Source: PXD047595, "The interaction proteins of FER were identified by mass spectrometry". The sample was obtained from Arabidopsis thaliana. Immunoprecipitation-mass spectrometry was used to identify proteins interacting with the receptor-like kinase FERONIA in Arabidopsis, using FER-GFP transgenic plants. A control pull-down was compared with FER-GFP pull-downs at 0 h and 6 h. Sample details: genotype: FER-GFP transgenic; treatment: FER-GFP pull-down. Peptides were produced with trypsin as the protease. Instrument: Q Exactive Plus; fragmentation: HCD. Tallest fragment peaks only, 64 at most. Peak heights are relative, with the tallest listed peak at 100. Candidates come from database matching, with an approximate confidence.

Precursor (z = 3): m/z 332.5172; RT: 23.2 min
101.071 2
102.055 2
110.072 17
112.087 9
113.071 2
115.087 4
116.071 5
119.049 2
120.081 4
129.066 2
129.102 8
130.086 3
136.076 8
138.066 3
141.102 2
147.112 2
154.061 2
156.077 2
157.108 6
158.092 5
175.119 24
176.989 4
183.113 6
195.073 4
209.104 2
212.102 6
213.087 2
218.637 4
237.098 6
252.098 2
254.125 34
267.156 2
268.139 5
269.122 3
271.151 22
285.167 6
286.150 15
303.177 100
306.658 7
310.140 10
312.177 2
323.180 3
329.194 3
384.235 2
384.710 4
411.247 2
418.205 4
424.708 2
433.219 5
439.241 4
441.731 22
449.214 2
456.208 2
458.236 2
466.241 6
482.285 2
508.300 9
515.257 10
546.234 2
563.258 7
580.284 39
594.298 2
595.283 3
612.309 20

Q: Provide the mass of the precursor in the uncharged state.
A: The expression (m/z − 1.00728) × 3 evaluates to 994.530 Da.

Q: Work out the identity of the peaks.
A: 175.119 (y1 +R) | 303.177 (y2 +Q) | 418.205 (y3 +D) | 515.257 (y4 +P) | 612.309 (y5 +P) | 306.658 (y5^2+) | 384.710 (y6^2+ +R) | 441.731 (y7^2+ +N) | 384.235 (b3 +LNR) | 157.108 (y1-H2O) | 158.092 (y1-NH3) | 285.167 (y2-H2O) | 286.150 (y2-NH3) | 594.298 (y5-H2O) | 595.283 (y5-NH3) | 433.219 (y7-NH3^2+) | 213.087 (int PD) | 271.151 (int NR) | 310.140 (int PPD) | 466.241 (int RPPD) | 101.071 (imm. Q) | 112.087 (imm. R-NH3)

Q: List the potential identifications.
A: LNRPPDQR (almost certain, 99%)

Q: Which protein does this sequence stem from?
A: Large ribosomal subunit protein bL17c (RPL17, Q9M385), residues 105 to 112 (not unique: other genes encoding it, 1).

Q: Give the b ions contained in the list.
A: b3.